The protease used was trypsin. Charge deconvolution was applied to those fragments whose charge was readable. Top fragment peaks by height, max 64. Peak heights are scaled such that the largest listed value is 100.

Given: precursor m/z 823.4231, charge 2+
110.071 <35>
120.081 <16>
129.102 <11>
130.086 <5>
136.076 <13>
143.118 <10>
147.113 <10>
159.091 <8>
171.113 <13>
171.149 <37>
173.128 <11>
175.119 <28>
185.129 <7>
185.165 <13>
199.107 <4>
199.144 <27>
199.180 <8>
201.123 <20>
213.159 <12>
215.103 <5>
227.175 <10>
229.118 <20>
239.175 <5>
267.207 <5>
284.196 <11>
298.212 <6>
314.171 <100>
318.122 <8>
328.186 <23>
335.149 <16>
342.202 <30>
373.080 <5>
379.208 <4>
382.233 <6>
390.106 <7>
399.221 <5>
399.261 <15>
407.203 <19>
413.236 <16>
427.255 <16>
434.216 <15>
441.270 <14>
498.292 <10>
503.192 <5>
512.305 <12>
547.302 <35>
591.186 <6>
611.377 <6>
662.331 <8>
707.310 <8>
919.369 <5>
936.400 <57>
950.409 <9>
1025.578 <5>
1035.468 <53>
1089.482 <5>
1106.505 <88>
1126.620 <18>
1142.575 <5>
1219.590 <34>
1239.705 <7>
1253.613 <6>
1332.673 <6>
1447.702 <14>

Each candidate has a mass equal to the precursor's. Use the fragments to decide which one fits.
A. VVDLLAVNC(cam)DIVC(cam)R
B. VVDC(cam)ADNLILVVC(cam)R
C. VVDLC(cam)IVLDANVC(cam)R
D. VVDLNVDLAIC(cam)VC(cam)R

VVDLLAVNC(cam)DIVC(cam)R, listed as A. Compare the matched b and y ions: 15 for A, 7 for B, 9 for C and 9 for D.

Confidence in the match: 99%
Fragment matches: b3 314.171 | y9 1106.505 | y7 936.400 | y8 1035.468 | a2 171.149 | y4 547.302 | y10 1219.590 | int(DLL) 342.202 | y1 175.119 | b2 199.144 | int(VDL) 328.186 | int(DL) 229.118 | int(DL-CO) 201.123 | b4 427.255 | int(DLLA) 413.236 | y2 335.149 | a4 399.261 | y3 434.216 | int(VDLL) 441.270 | y12 1447.702 | int(IV-CO) 185.165 | int(AV) 171.113 | int(IV) 213.159 | int(LAV) 284.196 | int(LL) 227.175 | int(AV-CO) 143.118 | int(LL-CO) 199.180 | y2-NH3 318.122 | y5 662.331 | int(NC(cam)D) 390.106 | int(LA) 185.129 | b6 611.377 | y11 1332.673 | int(LLA) 298.212 | y7-NH3 919.369 | int(NC(cam)DI) 503.192 | y9-NH3 1089.482 | int(VD) 215.103